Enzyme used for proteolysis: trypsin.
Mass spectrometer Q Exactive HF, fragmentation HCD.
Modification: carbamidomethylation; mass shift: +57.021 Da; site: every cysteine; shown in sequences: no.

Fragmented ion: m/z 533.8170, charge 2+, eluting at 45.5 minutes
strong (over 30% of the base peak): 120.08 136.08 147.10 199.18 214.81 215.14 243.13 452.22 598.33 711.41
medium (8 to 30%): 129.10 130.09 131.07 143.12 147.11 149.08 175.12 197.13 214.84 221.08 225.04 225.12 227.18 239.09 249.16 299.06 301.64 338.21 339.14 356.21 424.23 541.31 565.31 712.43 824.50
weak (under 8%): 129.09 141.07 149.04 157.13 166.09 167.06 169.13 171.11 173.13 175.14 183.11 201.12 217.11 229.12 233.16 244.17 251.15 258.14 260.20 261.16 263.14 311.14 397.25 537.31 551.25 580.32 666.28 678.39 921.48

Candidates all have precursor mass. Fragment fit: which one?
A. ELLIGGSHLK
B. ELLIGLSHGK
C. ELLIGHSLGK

ELLIGGSHLK (A).

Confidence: near certain
Fragment ions: y6 (598.33), a2 (215.14), b2 (243.13), y7 (711.41), internal LL-28 (199.18), y8 (824.50), y1-18 (129.10), b3 (356.21), b2-18 (225.12), y1 (147.11), internal GGSH (339.14), b3-18 (338.21), internal LL (227.18), y5 (541.31), internal IG-28 (143.12), y1-17 (130.09), internal IG (171.11), y3 (397.25), internal HL (251.15), y2 (260.20), y6-18 (580.32)